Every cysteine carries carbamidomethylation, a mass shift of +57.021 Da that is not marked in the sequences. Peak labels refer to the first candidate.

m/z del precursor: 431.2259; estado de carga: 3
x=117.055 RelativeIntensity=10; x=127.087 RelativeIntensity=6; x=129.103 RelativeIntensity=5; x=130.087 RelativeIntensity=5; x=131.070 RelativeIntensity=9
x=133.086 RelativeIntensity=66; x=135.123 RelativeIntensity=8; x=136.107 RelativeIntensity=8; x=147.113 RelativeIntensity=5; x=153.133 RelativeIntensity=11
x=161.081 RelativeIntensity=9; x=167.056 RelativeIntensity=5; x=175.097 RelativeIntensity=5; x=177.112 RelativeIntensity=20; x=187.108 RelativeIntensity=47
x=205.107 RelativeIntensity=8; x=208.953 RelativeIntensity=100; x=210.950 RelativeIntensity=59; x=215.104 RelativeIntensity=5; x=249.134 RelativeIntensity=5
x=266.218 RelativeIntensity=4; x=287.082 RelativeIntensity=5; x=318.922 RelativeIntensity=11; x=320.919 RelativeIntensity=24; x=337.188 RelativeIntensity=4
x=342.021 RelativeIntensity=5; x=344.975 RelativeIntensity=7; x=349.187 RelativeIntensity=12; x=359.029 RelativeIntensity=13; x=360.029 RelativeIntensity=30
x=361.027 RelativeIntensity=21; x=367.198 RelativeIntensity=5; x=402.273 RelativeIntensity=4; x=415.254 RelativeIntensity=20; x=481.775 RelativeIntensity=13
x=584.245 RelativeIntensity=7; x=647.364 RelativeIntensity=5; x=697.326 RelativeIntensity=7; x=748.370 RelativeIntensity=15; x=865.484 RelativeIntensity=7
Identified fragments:
  153.133 y1
  266.218 y2
  865.484 y7
  481.775 y8 2+
  215.104 b2
  135.123 y1-H2O
  136.107 y1-NH3
  187.108 a2
Possible peptides:
1. DVDPGEHYIIK(+6) [high]
Share of listed intensity explained: 17% | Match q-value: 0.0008 | From protein: Arginase-1 (Arg1, Q61176) | Location: 181-191 | Taxon: Mus musculus | Neutral mass: 1290.656 Da

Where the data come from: The biological material was derived from Mus musculus. Sample details: material: liver; genotype: Acsf3 knockdown (sh-Acsf3); time: 21 hour; extract: anti-malonyl-lysine antibody enrichment; spike-in: heavy SILAC liver reference mix. Digestion protease: trypsin. These are HCD spectra acquired on Orbitrap Exploris 480.